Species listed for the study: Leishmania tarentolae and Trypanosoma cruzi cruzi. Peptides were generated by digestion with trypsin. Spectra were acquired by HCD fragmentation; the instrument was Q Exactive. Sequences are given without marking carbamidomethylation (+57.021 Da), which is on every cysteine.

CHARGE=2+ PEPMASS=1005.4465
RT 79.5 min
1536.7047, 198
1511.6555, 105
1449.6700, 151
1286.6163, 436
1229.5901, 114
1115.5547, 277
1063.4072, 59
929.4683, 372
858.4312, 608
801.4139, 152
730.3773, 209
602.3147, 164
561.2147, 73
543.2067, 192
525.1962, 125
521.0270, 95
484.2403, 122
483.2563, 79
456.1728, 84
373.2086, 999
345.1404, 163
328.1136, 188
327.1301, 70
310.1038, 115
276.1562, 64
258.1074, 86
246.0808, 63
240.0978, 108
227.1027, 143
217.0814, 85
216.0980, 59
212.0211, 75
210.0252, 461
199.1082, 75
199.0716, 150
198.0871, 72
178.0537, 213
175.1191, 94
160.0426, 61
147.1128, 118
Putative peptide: ESEQSYGNWAGAGATQPEK
P(correct): 98%
Precursor mass error: +1.1 ppm
Share of listed intensity explained: 80%
Bonds covered: 14 of 18
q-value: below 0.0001
Protein match: RESC1/2 CYTH-like domain-containing protein (LtaPh_2206300, A0A640KGE7)
Position in protein: 148-166
Protein's organism: Leishmania tarentolae
Neutral mass: 2008.878 Da
Residues whose order the peaks leave open: E1-S2, E3-Q4, G13-A14, T15-Q16
Fragment annotation:
- 147.1128: y1+
- 198.0871: int(QS-H2O)
- 199.0716: b2-H2O+
- 199.1082: int(PE-CO)
- 216.0980: int(QS)
- 217.0814: b2+
- 227.1027: int(PE)
- 240.0978: int(EQ-H2O)
- 258.1074: int(EQ)
- 276.1562: y2+
- 327.1301: int(SEQ-H2O)
- 328.1136: b3-H2O+
- 345.1404: int(SEQ)
- 373.2086: y3+
- 456.1728: b4-H2O+
- 483.2563: y4-H2O+
- 484.2403: y4-NH3+
- 543.2067: b5-H2O+
- 561.2147: b5+
- 602.3147: y5+
- 730.3773: y7+
- 801.4139: y8+
- 858.4312: y9+
- 929.4683: y10+
- 1063.4072: b9-H2O+
- 1115.5547: y11+
- 1229.5901: y12+
- 1286.6163: y13+
- 1449.6700: y14+
- 1536.7047: y15+